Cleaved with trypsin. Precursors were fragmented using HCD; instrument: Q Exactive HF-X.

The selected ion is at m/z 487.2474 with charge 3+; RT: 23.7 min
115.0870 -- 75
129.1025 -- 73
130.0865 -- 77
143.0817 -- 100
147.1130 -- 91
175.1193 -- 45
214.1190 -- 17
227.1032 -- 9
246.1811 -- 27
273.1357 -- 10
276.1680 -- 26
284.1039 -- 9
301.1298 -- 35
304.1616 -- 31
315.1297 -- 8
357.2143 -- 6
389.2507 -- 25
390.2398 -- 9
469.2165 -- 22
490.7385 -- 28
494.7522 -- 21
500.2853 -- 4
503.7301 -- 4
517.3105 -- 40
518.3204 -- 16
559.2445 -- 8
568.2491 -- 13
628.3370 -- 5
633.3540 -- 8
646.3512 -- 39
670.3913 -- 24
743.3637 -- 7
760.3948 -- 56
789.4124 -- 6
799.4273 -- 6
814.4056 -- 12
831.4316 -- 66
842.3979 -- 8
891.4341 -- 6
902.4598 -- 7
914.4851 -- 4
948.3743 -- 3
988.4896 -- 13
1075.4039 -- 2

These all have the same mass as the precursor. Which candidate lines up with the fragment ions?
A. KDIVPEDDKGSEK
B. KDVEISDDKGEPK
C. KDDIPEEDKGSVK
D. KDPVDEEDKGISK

Chosen: C (KDDIPEEDKGSVK). How many b and y ions match? 2 for A, 3 for B, 8 for C and 1 for D.

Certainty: 99%
Peak identities: 129.10 = y1-H2O+, 130.09 = y1-NH3+, 147.11 = y1+, 227.10 = b2-NH3+, 246.18 = y2+, 390.24 = y4+, 494.75 = y9++, 518.32 = y5+, 633.35 = y6+, 891.43 = y8+, 988.49 = y9+